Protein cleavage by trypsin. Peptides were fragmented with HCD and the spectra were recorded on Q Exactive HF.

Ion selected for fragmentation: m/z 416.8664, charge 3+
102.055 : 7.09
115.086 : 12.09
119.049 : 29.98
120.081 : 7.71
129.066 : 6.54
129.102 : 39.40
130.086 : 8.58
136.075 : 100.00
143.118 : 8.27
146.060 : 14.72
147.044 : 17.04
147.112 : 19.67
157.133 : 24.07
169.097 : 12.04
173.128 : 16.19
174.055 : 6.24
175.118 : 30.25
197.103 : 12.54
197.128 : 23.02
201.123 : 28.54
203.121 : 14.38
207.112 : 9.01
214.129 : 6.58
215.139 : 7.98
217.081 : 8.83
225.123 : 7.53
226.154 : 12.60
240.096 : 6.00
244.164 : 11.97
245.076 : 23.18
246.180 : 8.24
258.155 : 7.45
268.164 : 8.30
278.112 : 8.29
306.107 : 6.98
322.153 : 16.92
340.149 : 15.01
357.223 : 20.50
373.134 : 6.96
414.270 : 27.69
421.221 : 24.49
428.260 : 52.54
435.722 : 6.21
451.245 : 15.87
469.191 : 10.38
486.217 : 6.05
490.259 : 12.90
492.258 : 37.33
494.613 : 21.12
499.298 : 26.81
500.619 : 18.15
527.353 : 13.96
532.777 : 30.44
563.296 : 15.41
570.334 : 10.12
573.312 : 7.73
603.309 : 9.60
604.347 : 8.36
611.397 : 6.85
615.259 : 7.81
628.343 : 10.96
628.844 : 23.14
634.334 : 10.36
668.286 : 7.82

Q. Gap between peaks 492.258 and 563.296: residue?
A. The interval measures 71.038 and matches alanine (A), residue mass 71.037.

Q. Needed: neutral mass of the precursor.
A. 1247.577 Da, obtained as 3 × (m/z − 1.00728).

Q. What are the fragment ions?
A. 175.118 is y1 +R, 322.153 is y2 +M(+15.99), 421.221 is y3 +V, 492.258 is y4 +A, 563.296 is y5 +A, 634.334 is y6 +A, 615.259 is b5, 258.155 is y2-64, 357.223 is y3-64, 428.260 is y4-64, 499.298 is y5-64, 570.334 is y6-64, 225.123 is b2-18, 340.149 is b3-18, 469.191 is b4-18, 668.286 is b6-18, 102.055 is a1, 215.139 is a2

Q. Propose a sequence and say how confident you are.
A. ELDEQAAAVM(+15.99)R
Est. probability: 0.99

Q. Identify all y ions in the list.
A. y1, y2, y3, y4, y5 and y6.

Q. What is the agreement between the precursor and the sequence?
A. The deviation from the calculated m/z of 416.8678 is -3.4 ppm.

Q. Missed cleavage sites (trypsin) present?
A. There are none.

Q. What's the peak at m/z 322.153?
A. m/z 322.153 is assigned as y2, that is, the last 2 residues (MR), charge 1+.